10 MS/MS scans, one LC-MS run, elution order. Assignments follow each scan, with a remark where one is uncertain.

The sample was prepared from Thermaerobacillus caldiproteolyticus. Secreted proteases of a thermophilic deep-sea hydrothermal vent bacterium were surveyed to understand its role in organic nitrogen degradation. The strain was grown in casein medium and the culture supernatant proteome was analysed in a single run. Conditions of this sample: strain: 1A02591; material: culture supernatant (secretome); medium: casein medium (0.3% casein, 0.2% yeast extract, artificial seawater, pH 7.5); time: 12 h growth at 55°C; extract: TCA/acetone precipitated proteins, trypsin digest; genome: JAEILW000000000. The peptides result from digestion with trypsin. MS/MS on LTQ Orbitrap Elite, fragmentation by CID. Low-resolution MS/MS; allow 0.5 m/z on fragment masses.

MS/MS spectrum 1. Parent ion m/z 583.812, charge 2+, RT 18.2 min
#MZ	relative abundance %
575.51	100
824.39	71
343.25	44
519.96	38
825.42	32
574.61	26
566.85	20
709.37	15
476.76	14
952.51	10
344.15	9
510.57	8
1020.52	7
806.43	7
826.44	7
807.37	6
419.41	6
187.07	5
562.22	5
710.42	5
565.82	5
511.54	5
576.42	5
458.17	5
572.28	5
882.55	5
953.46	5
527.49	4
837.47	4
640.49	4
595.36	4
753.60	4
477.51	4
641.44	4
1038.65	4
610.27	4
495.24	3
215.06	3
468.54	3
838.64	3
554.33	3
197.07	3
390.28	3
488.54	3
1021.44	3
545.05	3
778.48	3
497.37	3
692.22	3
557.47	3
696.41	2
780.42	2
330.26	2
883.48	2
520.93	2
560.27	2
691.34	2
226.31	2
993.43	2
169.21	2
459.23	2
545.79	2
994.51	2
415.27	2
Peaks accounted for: y3+ (343.25); y5+ (595.36); y7+ (837.47); y8+ (952.51); y8++ (476.76); b2+ (215.06); b3+ (330.26); b5+ (572.28); b7+ (824.39); b9+ (1020.52); b2-H2O+ (197.07); b5-H2O+ (554.33); b7-H2O+ (806.43); a2+ (187.07); y6+ or b6+ (709.37); parent-H2O++ (574.61); b7+ isotope (825.42); y8+ isotope (953.46); b9+ isotope (1021.44)
Suggested sequence: TLDKNHDPVK
Reliability: firm
Other candidates: -
Modified residues: none
Monoisotopic mass: 1165.6091 Da
Source protein: Branched-chain amino acid transport system substrate-binding protein (HNR31_002564, A0A7V9Z872)
Species: Thermaerobacillus caldiproteolyticus
Stretches of unproven order: T1-L2, K4-N5, H6-D7, P8-V9

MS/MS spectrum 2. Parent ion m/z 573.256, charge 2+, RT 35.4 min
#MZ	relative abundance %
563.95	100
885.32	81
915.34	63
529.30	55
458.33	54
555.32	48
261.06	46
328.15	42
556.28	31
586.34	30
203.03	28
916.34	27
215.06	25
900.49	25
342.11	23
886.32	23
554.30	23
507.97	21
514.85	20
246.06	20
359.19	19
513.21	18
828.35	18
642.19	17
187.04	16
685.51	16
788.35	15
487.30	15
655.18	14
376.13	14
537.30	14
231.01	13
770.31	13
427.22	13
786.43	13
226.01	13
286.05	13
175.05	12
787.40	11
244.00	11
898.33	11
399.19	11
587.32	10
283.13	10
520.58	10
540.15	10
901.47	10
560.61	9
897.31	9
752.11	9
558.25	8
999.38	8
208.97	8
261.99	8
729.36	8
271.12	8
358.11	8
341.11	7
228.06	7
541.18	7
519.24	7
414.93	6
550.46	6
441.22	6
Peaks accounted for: y2+ (261.06); y3+ (376.13); y4+ (513.21); y5+ (642.19); y6+ (828.35); y6++ (414.93); y7+ (915.34); y7++ (458.33); y8++ (507.97); b2+ (231.01); b6+ (770.31); b7+ (885.32); b8+ (999.38); y3-H2O+ (358.11); y7-H2O+ (897.31); y7-NH3+ (898.33); a2+ (203.03); parent-H2O++ (563.95); b7+ isotope (886.32); y7+ isotope (916.34)
Suggested sequence: MVSWEHN[Deamidated]NK
Reliability: good
Other candidates: -
Modified residues: deamidation on N7
Monoisotopic mass: 1144.4971 Da
Source protein: Oligopeptide transport system substrate-binding protein (HNR31_001697, A0A7W0BXU7)
Species: Thermaerobacillus caldiproteolyticus
Stretches of unproven order: none

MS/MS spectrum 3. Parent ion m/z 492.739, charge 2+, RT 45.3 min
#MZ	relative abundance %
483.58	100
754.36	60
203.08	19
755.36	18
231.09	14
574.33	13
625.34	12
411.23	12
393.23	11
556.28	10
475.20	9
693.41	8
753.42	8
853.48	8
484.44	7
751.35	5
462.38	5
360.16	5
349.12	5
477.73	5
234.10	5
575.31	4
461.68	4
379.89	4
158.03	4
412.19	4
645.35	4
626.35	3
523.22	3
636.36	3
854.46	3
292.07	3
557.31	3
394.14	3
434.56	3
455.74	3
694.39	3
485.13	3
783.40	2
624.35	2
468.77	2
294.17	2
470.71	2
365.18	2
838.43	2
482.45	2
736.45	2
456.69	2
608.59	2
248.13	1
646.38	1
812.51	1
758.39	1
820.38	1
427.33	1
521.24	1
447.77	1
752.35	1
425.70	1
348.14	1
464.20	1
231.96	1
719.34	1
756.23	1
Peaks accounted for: y2+ (234.10); y3+ (349.12); y4+ (462.38); y5+ (625.34); y6+ (754.36); y7+ (853.48); b2+ (231.09); b3+ (360.16); b4+ (523.22); b5+ (636.36); b6+ (751.35); a2+ (203.08); parent-H2O++ (483.58); y5+ isotope (626.35); b6+ isotope (752.35); y6+ isotope (755.36); y7+ isotope (854.46)
Suggested sequence: MVEYLN[Deamidated]SK
Reliability: firm
Other candidates: -
Modified residues: deamidation on N6
Monoisotopic mass: 983.4634 Da
Source protein: Aminopeptidase (HNR31_001884, A0A7W0C037)
Species: Thermaerobacillus caldiproteolyticus
Stretches of unproven order: S7-K8

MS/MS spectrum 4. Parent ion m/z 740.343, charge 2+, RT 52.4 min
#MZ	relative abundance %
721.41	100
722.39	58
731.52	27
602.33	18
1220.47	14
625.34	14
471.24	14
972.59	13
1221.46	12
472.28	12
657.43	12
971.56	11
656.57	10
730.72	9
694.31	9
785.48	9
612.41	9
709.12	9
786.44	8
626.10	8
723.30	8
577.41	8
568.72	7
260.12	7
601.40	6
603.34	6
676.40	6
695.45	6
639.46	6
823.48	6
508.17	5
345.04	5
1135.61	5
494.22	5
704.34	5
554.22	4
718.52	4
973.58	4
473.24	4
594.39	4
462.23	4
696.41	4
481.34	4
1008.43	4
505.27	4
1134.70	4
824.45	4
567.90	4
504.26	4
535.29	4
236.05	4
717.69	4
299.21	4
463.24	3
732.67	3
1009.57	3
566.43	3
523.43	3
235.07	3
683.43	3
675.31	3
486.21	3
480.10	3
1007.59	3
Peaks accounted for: y2+ (260.12); y4+ (472.28); y6+ (657.43); y7+ (786.44); y8+ (972.59); y9+ (1135.61); y11++ (683.43); b3+ (345.04); b4+ (508.17); b5+ (694.31); b8+ (1008.43); b10+ (1220.47); a4+ (480.10); parent-H2O++ (731.52); y4+ isotope (473.24); y8+ isotope (973.58); b10+ isotope (1221.46)
Suggested sequence: NDDYWEGKPN[Deamidated]LK
Reliability: firm
Other candidates: -
Modified residues: deamidation on N10
Monoisotopic mass: 1478.6678 Da
Source protein: Peptide/nickel transport system substrate-binding protein (HNR31_003217, A0A7W0C114)
Species: Thermaerobacillus caldiproteolyticus
Stretches of unproven order: G7-K8, P9-N10, L11-K12

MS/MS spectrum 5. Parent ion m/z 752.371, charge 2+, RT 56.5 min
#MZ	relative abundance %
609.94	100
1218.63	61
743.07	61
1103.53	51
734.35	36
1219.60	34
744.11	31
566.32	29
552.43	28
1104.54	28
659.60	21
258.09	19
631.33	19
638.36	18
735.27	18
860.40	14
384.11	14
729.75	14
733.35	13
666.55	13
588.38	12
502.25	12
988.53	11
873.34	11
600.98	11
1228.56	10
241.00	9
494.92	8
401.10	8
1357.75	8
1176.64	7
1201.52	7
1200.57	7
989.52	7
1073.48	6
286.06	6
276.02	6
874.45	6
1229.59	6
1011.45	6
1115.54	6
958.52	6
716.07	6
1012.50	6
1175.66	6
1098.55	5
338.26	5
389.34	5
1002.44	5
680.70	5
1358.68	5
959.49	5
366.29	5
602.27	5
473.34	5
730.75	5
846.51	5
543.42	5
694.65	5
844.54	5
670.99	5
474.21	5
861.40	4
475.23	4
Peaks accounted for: y2+ (276.02); y3+ (389.34); y4+ (502.25); y5+ (631.33); y7+ (860.40); y8+ (988.53); y8++ (494.92); y9+ (1103.53); y9++ (552.43); y10+ (1218.63); y10++ (609.94); y11++ (659.60); b2+ (286.06); b3+ (401.10); b7+ (873.34); b8+ (1002.44); b9+ (1115.54); b10+ (1228.56); y10-NH3+ (1201.52); y10-H2O++ (600.98); b3-NH3+ (384.11); b9-NH3+ (1098.55); a2+ or y2-H2O+ (258.09); parent-H2O++ (743.07); y7+ isotope (861.40); b7+ isotope (874.45); y8+ isotope (989.52); y9+ isotope (1104.54); y10+ isotope (1219.60); b10+ isotope (1229.59)
Suggested sequence: WVN[Deamidated]DKNDELLEK
Reliability: firm
Other candidates: -
Modified residues: deamidation on N3
Monoisotopic mass: 1502.7253 Da
Source protein: Peptide/nickel transport system substrate-binding protein (HNR31_003217, A0A7W0C114)
Species: Thermaerobacillus caldiproteolyticus
Stretches of unproven order: N6-D7, E11-K12

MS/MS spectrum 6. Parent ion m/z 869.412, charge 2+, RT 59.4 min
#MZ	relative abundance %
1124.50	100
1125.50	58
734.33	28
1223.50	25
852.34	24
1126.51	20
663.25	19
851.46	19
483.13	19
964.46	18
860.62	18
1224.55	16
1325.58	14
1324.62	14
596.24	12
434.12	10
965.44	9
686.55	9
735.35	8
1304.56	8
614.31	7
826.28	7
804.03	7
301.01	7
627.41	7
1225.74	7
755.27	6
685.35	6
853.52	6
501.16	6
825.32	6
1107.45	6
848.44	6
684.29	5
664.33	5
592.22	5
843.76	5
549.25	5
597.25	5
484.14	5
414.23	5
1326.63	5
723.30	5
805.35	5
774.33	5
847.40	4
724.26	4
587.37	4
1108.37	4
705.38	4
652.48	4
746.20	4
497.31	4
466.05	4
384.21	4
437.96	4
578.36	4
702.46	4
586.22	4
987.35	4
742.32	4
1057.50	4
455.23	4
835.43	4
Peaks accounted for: y4+ (434.12); y5+ (549.25); y6+ (663.25); y7+ (734.33); y9+ (964.46); y9++ (483.13); y10+ (1124.50); y11+ (1223.50); y12+ (1324.62); b4+ (414.23); b6+ (614.31); b7+ (774.33); b12+ (1304.56); y8-H2O+ (847.40); y8-NH3+ (848.44); y10-NH3+ (1107.45); b5-H2O+ (497.31); b6-H2O+ (596.24); b9-NH3+ (987.35); b10-H2O+ (1057.50); a6+ (586.22); parent-H2O++ (860.62); y6+ isotope (664.33); y7+ isotope (735.35); y9+ isotope (965.44); y10-NH3+ isotope (1108.37); y10+ isotope (1125.50); y11+ isotope (1224.55); y12+ isotope (1325.58)
Suggested sequence: IN[Deamidated]GQTVC[Carbamidomethyl]VMANDSTVK
Reliability: good
Other candidates: -
Modified residues: deamidation on N2 and carbamidomethylation on C7
Monoisotopic mass: 1736.8073 Da
Source protein: Acetyl-CoA carboxylase carboxyltransferase component (HNR31_002150, A0A7V9Z786)
Species: Thermaerobacillus caldiproteolyticus
Stretches of unproven order: I1-Q4, V8-M9, S13-K16

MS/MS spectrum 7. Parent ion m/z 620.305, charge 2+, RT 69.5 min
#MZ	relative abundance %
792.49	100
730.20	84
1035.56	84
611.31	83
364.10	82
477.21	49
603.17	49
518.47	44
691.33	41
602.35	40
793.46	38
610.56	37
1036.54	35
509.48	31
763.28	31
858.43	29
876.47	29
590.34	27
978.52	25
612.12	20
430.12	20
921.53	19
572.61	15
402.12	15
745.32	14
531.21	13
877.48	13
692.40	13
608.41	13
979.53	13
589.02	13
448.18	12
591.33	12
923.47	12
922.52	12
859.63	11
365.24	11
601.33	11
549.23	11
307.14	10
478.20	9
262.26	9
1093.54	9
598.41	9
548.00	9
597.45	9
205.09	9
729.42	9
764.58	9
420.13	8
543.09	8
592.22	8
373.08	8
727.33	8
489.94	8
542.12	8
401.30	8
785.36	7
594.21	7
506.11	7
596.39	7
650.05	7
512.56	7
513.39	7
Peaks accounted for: y2+ (307.14); y3+ (364.10); y4+ (477.21); y5+ (590.34); y6+ (691.33); y7+ (792.49); y8+ (921.53); y9+ (978.52); y9++ (489.94); y10+ (1035.56); y10++ (518.47); b2+ (205.09); b3+ (262.26); b5+ (448.18); b6+ (549.23); b8+ (763.28); b9+ (876.47); b11+ (1093.54); b5-H2O+ (430.12); b6-H2O+ (531.21); b8-H2O+ (745.32); b9-H2O+ (858.43); a5+ (420.13); parent-H2O++ (611.31); y3+ isotope (365.24); y4+ isotope (478.20); y5+ isotope (591.33); y6+ isotope (692.40); y7+ isotope (793.46); b9+ isotope (877.48); y8+ isotope (922.52); y9+ isotope (979.53); y10+ isotope (1036.54)
Suggested sequence: GFGGETTLLGC[Carbamidomethyl]K
Reliability: firm
Other candidates: -
Modified residues: carbamidomethylation on C11
Monoisotopic mass: 1238.5965 Da
Source protein: Fumarate hydratase class I (HNR31_003302, A0A7V9Z9D6)
Species: Thermaerobacillus caldiproteolyticus
Stretches of unproven order: G1-F2

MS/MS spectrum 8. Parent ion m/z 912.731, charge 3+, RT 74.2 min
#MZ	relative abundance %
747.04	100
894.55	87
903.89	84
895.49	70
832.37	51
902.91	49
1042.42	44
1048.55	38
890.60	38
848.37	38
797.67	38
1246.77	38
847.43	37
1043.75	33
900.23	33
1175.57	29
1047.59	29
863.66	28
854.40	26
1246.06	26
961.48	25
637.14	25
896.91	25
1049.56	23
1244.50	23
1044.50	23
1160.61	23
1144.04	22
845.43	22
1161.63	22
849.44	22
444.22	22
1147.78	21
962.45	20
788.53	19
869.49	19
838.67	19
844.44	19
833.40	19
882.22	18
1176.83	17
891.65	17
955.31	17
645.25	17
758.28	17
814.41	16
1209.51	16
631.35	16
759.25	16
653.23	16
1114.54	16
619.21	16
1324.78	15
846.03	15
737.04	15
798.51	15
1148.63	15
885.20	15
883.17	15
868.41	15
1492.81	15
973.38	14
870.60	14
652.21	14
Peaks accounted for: y5+ (652.21); y8+ (955.31); y9+ (1042.42); y11+ (1244.50); y16++ (863.66); y19++ (1043.75); y21++ (1144.04); b17++ (890.60); b14-H2O++ (737.04)
Suggested sequence: C[Carbamidomethyl]SAESIYVVSHVGTMASDSTETDC[Carbamidomethyl]K with an M+2 precursor
Reliability: fair
Other candidates: -

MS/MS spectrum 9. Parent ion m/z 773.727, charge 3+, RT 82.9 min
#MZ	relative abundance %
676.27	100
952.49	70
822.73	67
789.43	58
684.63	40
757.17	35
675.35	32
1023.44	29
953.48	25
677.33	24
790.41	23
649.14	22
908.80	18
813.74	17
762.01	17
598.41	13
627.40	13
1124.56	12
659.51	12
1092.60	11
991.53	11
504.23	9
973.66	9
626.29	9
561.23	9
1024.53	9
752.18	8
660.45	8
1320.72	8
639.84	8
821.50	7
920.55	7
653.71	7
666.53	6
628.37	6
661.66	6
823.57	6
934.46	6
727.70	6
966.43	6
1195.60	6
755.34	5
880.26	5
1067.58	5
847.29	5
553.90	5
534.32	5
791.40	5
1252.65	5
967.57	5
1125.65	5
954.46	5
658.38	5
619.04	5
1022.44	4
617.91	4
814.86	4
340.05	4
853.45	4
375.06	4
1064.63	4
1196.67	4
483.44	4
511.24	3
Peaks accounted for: y4+ (504.23); y5+ (561.23); y6+ (676.27); y7+ (789.43); y8+ (952.49); y9+ (1023.44); y12+ (1252.65); b5+ (627.40); b7+ (853.45); b8+ (966.43); b9+ (1067.58); b9++ (534.32); b12++ (649.14); b13++ (684.63); b15++ (822.73); b17++ (908.80); b19++ (1022.44); y6-H2O+ (658.38); y8-H2O+ (934.46); b12-H2O++ (639.84); b13-H2O++ (675.35); y11++ or b11++ (598.41); y10+ or b10+ (1124.56); b5+ isotope (628.37); y7+ isotope (790.41); y8+ isotope (953.48); y9+ isotope (1024.53)
Suggested sequence: LREPMPELTGATAYLN[Deamidated]GEVTR
Reliability: good
Other candidates: -
Modified residues: deamidation on N16
Monoisotopic mass: 2318.1576 Da
Source protein: Thiol-disulfide isomerase/thioredoxin (HNR31_000930, A0A7V9Z501)
Species: Thermaerobacillus caldiproteolyticus
Stretches of unproven order: L1-M5, P6-E7, G10-T12, E18-V19, T20-R21

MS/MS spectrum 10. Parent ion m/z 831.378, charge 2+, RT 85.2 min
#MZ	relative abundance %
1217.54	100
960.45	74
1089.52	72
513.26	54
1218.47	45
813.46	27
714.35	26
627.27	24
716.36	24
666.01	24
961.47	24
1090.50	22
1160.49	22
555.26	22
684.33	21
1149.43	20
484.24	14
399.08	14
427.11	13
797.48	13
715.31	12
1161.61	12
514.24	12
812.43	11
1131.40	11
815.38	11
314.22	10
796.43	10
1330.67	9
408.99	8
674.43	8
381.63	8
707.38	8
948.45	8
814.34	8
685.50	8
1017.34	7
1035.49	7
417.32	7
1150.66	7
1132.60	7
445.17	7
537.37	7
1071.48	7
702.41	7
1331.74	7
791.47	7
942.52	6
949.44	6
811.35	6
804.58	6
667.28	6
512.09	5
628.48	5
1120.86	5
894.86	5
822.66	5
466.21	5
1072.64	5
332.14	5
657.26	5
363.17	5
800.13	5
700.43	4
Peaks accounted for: y4+ (513.26); y5+ (627.27); y6+ (714.35); y8+ (960.45); y9+ (1089.52); y10+ (1160.49); y11+ (1217.54); y12+ (1330.67); y12++ (666.01); y13++ (716.36); b3+ (332.14); b4+ (445.17); b7+ (702.41); b9+ (948.45); b10+ (1035.49); b11+ (1149.43); y7-H2O+ (811.35); y7-NH3+ (812.43); y8-H2O+ (942.52); y9-H2O+ (1071.48); b3-H2O+ (314.22); b4-H2O+ (427.11); b5-H2O+ (484.24); b6-H2O+ (555.26); b7-H2O+ (684.33); b8-H2O+ (815.38); b10-H2O+ (1017.34); b11-H2O+ (1131.40); a4+ (417.32); y4+ isotope (514.24); b7-H2O+ isotope (685.50); y6+ isotope (715.31); y8+ isotope (961.47); y9-H2O+ isotope (1072.64); y9+ isotope (1090.50); y10+ isotope (1161.61); y11+ isotope (1218.47); y12+ isotope (1331.74)
Suggested sequence: ETTIGAEMDSNPFLH
Reliability: firm
Other candidates: -
Modified residues: none
Monoisotopic mass: 1660.7403 Da
Source protein: Glyoxylase-like metal-dependent hydrolase (Beta-lactamase superfamily II) (HNR31_000218, A0A7V9Z3R1)
Species: Thermaerobacillus caldiproteolyticus
Stretches of unproven order: E1-T2, M8-D9, P12-H15